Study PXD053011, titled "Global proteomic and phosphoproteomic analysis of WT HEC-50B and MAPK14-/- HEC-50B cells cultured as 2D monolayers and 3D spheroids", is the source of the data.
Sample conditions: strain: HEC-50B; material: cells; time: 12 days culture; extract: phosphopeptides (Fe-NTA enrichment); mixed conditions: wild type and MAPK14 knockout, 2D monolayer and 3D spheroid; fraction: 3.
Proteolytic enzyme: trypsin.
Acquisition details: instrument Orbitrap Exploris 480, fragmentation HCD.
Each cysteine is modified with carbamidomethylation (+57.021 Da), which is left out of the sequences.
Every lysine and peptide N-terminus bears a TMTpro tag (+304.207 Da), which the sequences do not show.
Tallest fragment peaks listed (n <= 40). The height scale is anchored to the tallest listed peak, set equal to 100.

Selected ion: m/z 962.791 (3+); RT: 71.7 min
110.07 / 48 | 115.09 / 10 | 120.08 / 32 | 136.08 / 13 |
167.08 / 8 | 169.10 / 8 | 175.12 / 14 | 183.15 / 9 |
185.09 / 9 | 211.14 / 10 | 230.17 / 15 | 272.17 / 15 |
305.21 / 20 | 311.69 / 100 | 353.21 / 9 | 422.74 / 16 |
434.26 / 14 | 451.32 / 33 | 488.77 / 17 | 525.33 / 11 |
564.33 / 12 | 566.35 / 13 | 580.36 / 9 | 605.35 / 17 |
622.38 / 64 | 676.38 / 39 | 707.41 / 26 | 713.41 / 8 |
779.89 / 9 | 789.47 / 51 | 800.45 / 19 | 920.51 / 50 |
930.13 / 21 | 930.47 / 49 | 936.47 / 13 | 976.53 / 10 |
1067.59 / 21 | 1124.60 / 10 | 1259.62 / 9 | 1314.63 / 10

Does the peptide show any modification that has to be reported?
Yes, this peptide carries phosphorylation on T17.

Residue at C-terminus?
Arginine, written R.

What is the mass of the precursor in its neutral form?
A neutral mass of 2885.351 Da follows from (m/z − 1.00728) × 3.

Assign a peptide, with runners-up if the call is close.
1. ELELMFGCQVEGDAAET[+79.9663]PPRPR, 99%

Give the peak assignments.
y5^2 = 311.69 | y5 = 622.38 | b4 = 789.47 | b5 = 920.51 | precursor-H3PO4^3 M+1 = 930.47 | b3 = 676.38 | F immonium = 120.08 | b6 = 1067.59 | precursor-H3PO4^3 = 930.13 | cleaved tag = 305.21 | y9-H3PO4^2 = 488.77 | y5-NH3 = 605.35 | y2 = 272.17 | y1 = 175.12 | b1 = 434.26 | y4 = 525.33 | y9-H3PO4 = 976.53 | b7 = 1124.60 | y6-H3PO4^2 = 353.21

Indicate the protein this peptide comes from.
Dual specificity mitogen-activated protein kinase kinase 1 (MAP2K1, Q02750), residues 270 to 291.

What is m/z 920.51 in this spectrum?
m/z 920.51: b5, the first 5 residues (ELELM), charge 1+.

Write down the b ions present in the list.
b1, b3, b4, b5, b6 and b7.